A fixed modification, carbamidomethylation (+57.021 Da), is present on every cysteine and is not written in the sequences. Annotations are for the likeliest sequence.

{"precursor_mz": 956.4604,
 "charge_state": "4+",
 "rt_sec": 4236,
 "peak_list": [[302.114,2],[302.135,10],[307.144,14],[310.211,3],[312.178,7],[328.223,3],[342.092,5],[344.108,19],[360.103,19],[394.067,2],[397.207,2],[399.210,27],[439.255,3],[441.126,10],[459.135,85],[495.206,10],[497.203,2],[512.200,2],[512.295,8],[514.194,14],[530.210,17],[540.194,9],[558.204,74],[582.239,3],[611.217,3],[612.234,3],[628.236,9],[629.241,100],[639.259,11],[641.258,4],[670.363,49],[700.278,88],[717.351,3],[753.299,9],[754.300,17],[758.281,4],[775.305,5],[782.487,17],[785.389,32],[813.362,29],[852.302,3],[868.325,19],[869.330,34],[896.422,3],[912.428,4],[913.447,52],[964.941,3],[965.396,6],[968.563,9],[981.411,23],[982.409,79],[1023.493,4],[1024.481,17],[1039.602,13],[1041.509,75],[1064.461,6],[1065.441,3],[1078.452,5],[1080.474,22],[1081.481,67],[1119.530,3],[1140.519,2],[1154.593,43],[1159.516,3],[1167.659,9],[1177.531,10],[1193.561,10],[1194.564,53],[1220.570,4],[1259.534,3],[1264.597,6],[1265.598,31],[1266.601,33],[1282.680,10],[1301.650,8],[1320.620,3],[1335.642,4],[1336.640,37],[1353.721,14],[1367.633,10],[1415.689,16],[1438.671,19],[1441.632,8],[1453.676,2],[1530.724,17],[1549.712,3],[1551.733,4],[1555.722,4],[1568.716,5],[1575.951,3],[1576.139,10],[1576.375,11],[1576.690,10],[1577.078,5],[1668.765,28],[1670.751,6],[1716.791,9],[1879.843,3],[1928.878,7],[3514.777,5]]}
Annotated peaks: y2 +HR at 312.178; y3 +S at 399.210; y4 +I at 512.295; y6 +GT at 670.363; y7 +D at 785.389; y8 +Q at 913.447; y9 +Q at 1041.509; y10 +I at 1154.593; y11 +F at 1301.650; y12 +N at 1415.689; y13 +D at 1530.724; y14 +W at 1716.791; y16 +PD at 1928.878; y16^2 at 964.941; b3 +LLT at 328.223; y8-NH3 at 896.422; y9-H2O at 1023.493; y9-NH3 at 1024.481; b3-H2O at 310.211; b4-H2O at 439.255; b26-NH3^2 at 1568.716; int(TEA) at 302.135; int(PDWD) at 514.194; int(PDWDN) at 628.236; int(PDWDNF) at 775.305
Leading candidate: LLTEAFTCRPDVTYLNPDWDNFIQQDGTISHR
Probability correct: 90%
Chemical formula: C169H252N46O54S | Explained intensity: 26% | Source protein: Putative platelet-activating factor acetylhydrolase ib (A0A3Q0KHP9)
Probable co-eluting peptide: TICALADGAAWPVQGLIR (2+), giving y7 at 782.487; y8 at 968.563; y9 at 1039.602; y11 at 1167.659; y12 at 1282.680; y13 at 1353.721

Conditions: Source organism: Schistosoma mansoni. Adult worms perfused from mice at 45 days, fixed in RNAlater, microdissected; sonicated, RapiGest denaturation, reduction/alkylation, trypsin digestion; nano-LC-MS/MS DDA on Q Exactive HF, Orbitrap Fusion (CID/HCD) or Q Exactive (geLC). Sample conditions: material: esophageal fragment; time: adult, 45 days after mouse infection. Enzyme used for proteolysis: trypsin.